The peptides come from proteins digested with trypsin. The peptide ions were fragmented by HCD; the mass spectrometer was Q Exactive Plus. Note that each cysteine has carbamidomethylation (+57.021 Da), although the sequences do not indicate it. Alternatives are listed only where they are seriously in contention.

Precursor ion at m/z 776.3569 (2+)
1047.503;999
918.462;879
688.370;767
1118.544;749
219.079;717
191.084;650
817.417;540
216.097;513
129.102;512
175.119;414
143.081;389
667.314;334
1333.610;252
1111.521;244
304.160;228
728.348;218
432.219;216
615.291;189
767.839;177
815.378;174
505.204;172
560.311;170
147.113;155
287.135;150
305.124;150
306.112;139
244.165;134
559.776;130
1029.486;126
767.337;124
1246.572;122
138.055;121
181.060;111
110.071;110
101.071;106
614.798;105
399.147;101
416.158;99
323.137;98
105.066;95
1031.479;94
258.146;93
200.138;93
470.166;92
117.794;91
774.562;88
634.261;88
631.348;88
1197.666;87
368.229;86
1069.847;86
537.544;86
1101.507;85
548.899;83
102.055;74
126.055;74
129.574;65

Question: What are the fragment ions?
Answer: y_1 = 175.119; y_2 = 304.160; y_3 = 432.219; y_4 = 560.311; y_5 = 631.348; y_6 = 688.370; y_7 = 817.417; y_8 = 918.462; y_9 = 1047.503; y_10 = 1118.544; y_10^2 = 559.776; y_12 = 1333.610; y_12^2 = 667.314; b_2 = 219.079; b_3 = 306.112; b_5 = 505.204; b_6 = 634.261; y_2-NH3 = 287.135; y_9-H2O = 1029.486; y_10-NH3 = 1101.507; y_11-H2O^2 = 614.798; y_11-NH3^2 = 615.291; b_4-H2O = 416.158; a_2 = 191.084; parent-H2O^2 = 767.337; parent-NH3^2 = 767.839; int(AK) = 200.138; int(SQ) = 216.097; immonium Q = 101.071; immonium E = 102.055

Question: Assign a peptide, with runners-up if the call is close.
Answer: SMSQAETEGAKQER [high, 99%]

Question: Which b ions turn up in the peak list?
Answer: b2, b3, b5 and b6.

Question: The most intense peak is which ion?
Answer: The ion y_9 accounts for m/z 1047.503: the last 9 residues (ETEGAKQER), charge 1+.

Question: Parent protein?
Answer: GRIP and coiled-coil domain-containing protein 2 (GCC2, Q8IWJ2), residues 1338 to 1351.

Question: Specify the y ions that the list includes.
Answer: y1, y2, y3, y4, y5, y6, y7, y8, y9, y10 and y12.